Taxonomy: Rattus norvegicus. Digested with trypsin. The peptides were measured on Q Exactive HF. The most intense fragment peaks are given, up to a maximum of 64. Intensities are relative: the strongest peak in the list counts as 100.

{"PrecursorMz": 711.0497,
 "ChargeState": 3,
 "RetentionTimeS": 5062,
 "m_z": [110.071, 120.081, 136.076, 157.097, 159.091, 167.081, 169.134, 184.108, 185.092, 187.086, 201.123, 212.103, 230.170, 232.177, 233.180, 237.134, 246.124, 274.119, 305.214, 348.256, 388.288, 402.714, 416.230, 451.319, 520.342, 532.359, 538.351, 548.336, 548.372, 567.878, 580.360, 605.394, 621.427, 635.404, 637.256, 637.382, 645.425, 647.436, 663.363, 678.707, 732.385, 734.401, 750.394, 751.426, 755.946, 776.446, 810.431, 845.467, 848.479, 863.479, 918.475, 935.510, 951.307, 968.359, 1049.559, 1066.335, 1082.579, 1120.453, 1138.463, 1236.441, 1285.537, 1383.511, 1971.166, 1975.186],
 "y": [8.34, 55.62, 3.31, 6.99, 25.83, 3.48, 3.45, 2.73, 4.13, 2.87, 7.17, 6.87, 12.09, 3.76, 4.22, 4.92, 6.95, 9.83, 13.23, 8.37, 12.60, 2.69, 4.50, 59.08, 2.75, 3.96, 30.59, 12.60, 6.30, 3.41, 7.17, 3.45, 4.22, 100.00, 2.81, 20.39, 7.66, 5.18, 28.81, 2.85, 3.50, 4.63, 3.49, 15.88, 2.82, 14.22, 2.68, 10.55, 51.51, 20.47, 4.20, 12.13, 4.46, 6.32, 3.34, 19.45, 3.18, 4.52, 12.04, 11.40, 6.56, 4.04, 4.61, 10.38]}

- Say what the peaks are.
  120.081 [imm F] | 157.097 [internal SP-CO] | 159.091 [imm W] | 167.081 [internal SP-H2O] | 184.108 [internal PN-CO] | 185.092 [internal SP] | 201.123 [internal IS] | 212.103 [internal PN] | 246.124 [internal SW-CO] | 274.119 [internal SW] | 305.214 [cleaved tag] | 416.230 [y5-NH3++] | 451.319 [y1+] | 520.342 [a2+] | 548.336 [b2+] | 580.360 [y2+] | 637.382 [y3+] | 663.363 [b3+] | 734.401 [y4-NH3+] | 751.426 [y4+] | 776.446 [b4+] | 845.467 [b5-H2O+] | 848.479 [y5+] | 863.479 [b5+] | 918.475 [y6-NH3+] | 935.510 [y6+] | 1049.559 [b6+] | 1082.579 [y7+]

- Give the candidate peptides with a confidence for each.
  DK[+304.2071]DISWFSPNGEK[+304.2071]
Estimated confidence: confident

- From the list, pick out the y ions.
  y1, y2, y3, y4, y5, y6 and y7.

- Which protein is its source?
  Neural cell adhesion molecule 1 (Ncam1, P13596), residues 49 to 61.

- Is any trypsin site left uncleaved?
  1, namely after K2.

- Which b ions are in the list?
  b2, b3, b4, b5 and b6.